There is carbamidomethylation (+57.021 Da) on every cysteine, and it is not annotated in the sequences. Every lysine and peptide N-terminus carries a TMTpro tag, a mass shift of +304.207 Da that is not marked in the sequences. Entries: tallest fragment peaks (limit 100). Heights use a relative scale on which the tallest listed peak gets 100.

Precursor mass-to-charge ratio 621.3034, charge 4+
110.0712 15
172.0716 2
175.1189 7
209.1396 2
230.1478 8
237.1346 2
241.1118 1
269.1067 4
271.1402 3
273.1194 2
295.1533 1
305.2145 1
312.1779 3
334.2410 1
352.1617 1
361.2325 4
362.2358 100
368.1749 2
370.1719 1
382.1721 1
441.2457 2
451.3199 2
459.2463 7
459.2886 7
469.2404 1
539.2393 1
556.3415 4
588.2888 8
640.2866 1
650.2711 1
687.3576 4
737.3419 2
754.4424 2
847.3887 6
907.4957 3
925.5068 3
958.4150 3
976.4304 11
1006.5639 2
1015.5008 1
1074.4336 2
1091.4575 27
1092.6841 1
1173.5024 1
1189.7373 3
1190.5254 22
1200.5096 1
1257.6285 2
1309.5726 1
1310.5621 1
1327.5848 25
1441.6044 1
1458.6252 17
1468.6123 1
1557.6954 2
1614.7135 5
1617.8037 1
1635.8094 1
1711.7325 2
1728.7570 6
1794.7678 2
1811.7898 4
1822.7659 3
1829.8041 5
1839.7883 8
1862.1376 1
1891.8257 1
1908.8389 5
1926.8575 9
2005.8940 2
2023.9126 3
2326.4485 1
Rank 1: GPPPTNGVMHVDECVEFHR
Estimated confidence: 99%
Mods: only the fixed ones | Molecular formula: C101[13C]7H165N29[15N]2O32S2 | Calculated monoisotopic mass: 2481.1854 Da | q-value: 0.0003 | Protein: Cytoplasmic FMR1-interacting protein (Cyfip2, A0A0G2JT63) | Position in protein: 1135-1153 | Measured neutral mass: 2481.184 Da | Order not fixed by the main ion series: none
Ions assigned: 362.2358 -> b1 | 1091.4575 -> y8 | 1327.5848 -> y10 | 1190.5254 -> y9 | 1458.6252 -> y11 | 110.0712 -> immonium H | 976.4304 -> y7 | 1926.8575 -> y16 | 588.2888 -> y4 | 175.1189 -> y1 | 459.2886 -> b2 | 459.2463 -> y3 | 847.3887 -> y6 | 1728.7570 -> y14 | 1829.8041 -> y15 | 1614.7135 -> y13 | 1908.8389 -> y16-H2O | 687.3576 -> y5 | 556.3415 -> b3 | 269.1067 -> int MH | 1811.7898 -> y15-H2O | 2023.9126 -> y17 | 312.1779 -> y2 | 907.4957 -> b7-H2O | 271.1402 -> int NGV | 925.5068 -> b7 | 958.4150 -> y7-H2O | 2005.8940 -> y17-H2O | 368.1749 -> int VMH | 1711.7325 -> y14-NH3 | 209.1396 -> int HV-CO | 1074.4336 -> y8-NH3 | 237.1346 -> int HV | 1006.5639 -> b8-H2O | 1557.6954 -> y12 | 273.1194 -> int TNG | 172.0716 -> int NG | 754.4424 -> b5 | 370.1719 -> int PTNG | 305.2145 -> tag ion | 1635.8094 -> b13 | 469.2404 -> int PTNGV | 334.2410 -> a1 | 1173.5024 -> y9-NH3 | 1310.5621 -> y10-NH3 | 352.1617 -> int HVD | 295.1533 -> y2-NH3 | 1617.8037 -> b13-H2O | 1441.6044 -> y11-NH3 | 241.1118 -> int MH-CO | 1309.5726 -> y10-H2O

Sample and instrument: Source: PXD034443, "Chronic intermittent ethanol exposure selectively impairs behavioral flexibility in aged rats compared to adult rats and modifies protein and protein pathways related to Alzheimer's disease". The biological material was derived from Rattus norvegicus. Sample conditions: material: hippocampus; time: young adult (8 weeks old at start); tmt mix: ethanol gavage and water gavage rats; fraction: 15. The proteins had been digested by trypsin. The instrument in this experiment was Q Exactive HF.